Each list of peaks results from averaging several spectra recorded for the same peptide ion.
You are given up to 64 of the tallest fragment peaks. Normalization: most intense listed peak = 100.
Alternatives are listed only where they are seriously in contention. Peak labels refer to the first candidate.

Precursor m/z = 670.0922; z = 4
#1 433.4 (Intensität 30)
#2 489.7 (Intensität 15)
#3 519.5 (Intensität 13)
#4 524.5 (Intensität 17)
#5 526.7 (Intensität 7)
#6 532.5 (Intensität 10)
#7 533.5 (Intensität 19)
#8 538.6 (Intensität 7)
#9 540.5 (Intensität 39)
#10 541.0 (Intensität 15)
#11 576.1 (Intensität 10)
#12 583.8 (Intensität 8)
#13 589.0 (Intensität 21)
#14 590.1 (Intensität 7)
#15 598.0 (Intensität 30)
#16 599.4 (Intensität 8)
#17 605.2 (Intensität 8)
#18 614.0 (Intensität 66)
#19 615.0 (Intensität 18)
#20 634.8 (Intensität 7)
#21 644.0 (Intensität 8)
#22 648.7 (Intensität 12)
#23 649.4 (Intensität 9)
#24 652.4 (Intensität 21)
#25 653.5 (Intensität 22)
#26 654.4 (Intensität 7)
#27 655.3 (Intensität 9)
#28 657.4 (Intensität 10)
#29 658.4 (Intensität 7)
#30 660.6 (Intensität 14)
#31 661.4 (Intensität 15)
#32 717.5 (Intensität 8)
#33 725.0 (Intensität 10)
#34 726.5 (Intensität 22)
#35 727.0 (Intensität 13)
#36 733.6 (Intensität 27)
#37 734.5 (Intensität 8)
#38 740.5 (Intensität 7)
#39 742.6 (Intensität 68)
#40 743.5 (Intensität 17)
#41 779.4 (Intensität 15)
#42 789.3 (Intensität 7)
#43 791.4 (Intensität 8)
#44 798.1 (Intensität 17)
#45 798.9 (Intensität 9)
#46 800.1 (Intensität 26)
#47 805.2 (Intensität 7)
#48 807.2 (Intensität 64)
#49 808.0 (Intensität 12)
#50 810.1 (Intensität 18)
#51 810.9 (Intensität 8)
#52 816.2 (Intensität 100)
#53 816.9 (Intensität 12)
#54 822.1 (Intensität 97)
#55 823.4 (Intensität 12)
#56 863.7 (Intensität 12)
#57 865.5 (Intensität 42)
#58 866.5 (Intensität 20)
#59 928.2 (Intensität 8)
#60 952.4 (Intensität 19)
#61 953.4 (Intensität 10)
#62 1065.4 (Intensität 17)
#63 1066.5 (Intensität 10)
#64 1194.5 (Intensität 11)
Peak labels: 865.5 y7, 433.4 y7^2+, 540.5 y9^2+, 614.0 y10^2+, 742.6 y12^2+, 807.2 y13^2+, 863.7 y14^2+, 576.1 y14^3+, 928.2 y15^2+, 822.1 y20^3+, 823.4 b7, 952.4 b8, 1065.4 b9, 533.5 b9^2+, 1194.5 b10, 598.0 b10^2+, 726.5 b12^2+, 800.1 b13^2+, 649.4 y5-H2O, 653.5 b11-H2O^2+, 717.5 b12-H2O^2+, 866.5 y7 isotope, 953.4 b8 isotope, 1066.5 b9 isotope
Top candidate: TLQDHLDELEEQFTIPTELLHR
Certainty: very strong
Molecular formula: C118H185N31O40
Share of listed intensity explained: 55%
Bond coverage: 8 of 21
Order not shown by the fragments: T1-L2, Q3-D7, E11-Q12, T14-I15, P16-R22

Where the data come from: The sample derives from Schizosaccharomyces pombe. The fragmentation method was CID. Fragment m/z values are accurate only to about 0.5.